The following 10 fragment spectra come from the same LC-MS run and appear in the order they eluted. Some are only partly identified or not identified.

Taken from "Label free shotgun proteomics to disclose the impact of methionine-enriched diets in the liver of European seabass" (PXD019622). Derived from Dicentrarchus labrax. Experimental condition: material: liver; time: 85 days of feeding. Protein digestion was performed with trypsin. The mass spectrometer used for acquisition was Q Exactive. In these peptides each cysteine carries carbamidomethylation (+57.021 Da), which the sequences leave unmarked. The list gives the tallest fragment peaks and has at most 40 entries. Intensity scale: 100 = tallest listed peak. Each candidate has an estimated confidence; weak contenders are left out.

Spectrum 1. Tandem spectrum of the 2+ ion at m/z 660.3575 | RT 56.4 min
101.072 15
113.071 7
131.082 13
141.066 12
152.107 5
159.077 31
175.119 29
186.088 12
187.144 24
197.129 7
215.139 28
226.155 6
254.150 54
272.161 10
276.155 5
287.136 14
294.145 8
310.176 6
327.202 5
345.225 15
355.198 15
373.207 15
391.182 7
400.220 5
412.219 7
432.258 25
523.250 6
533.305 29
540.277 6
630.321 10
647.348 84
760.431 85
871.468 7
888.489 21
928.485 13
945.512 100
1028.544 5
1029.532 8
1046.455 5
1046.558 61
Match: unassigned

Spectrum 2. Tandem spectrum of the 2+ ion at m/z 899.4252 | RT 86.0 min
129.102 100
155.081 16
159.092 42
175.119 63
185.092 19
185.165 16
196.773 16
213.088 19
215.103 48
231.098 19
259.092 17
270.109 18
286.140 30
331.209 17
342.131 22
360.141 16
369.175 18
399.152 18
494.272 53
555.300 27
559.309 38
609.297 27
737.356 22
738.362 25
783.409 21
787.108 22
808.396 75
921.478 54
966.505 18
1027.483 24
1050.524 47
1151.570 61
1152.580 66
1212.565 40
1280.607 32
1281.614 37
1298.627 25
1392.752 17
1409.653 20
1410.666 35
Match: not identified

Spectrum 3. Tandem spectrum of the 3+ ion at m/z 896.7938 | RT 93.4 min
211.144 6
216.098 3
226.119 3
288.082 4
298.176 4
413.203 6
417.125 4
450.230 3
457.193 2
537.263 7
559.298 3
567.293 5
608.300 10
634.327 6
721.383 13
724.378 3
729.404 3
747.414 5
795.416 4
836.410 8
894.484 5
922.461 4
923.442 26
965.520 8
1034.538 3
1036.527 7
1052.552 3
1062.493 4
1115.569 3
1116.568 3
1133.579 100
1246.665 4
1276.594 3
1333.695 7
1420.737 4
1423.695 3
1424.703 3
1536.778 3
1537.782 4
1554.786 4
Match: no confident match

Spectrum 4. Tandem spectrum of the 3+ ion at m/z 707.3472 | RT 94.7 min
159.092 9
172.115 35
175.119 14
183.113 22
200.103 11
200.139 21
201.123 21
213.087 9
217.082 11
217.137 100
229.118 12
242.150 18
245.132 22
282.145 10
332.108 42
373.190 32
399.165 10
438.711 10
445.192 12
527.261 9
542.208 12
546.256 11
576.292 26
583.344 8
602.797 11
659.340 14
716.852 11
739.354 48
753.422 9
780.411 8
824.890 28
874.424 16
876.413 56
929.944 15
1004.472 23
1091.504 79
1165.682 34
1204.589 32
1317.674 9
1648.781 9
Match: none found

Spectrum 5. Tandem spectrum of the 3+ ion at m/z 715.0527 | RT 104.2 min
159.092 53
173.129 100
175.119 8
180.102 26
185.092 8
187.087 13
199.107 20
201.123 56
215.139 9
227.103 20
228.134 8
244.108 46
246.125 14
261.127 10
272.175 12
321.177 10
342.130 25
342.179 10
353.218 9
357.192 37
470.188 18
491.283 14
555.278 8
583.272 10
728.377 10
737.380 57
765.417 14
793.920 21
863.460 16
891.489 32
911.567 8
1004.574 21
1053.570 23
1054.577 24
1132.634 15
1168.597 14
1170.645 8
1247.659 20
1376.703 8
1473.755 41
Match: not identified

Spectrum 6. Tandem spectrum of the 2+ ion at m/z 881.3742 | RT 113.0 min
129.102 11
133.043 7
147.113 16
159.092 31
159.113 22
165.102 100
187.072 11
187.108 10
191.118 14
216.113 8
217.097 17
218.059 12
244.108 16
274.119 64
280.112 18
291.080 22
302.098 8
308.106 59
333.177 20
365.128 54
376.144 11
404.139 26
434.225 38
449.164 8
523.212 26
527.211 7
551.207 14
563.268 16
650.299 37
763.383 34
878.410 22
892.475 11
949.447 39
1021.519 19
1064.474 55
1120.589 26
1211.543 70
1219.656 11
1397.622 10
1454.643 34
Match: unidentified

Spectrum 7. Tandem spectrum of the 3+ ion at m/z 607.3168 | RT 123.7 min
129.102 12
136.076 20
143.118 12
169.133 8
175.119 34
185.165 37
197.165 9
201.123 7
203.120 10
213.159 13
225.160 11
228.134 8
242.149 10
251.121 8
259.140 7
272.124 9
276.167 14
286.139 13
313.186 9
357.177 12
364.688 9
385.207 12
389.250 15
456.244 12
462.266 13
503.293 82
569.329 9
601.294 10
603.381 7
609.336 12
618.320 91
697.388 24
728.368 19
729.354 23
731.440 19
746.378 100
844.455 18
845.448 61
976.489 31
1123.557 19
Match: no reliable match
Seems to contain ions of: IVGDLAQFMVQNNLTR, 3+, precursor 606.99. Ions: y1 175.119, b2 213.159, y2 276.167, b4 385.207, y3 389.250, y4 503.293, b6 569.329, b7 697.388, b8 844.455

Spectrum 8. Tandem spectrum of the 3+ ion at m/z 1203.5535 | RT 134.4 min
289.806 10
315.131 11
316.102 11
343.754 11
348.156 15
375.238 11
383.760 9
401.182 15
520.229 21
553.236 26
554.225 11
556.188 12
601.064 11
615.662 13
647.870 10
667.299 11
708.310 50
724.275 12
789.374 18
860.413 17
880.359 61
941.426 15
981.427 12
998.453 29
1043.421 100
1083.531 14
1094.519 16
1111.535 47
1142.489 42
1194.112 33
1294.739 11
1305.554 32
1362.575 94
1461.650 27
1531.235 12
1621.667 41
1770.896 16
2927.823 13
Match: no confident match

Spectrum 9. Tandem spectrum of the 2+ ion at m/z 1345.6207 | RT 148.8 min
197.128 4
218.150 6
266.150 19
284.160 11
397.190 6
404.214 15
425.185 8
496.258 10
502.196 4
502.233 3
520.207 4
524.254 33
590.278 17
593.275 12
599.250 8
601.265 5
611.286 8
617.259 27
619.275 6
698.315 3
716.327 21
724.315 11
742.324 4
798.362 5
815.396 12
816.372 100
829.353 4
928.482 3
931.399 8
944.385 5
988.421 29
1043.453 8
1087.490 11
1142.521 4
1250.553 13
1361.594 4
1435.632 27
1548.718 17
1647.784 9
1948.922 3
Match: none found

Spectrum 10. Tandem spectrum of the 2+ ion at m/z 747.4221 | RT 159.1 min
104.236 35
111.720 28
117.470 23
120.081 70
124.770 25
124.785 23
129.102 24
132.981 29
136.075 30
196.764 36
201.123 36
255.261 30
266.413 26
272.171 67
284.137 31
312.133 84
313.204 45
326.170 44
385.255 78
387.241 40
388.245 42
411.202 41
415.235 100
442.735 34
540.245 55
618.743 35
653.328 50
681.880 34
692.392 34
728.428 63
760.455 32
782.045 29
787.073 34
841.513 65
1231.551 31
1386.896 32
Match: DVLTHSPRSVARR (0.45)
Peak identities:
653.328 b6
841.513 y7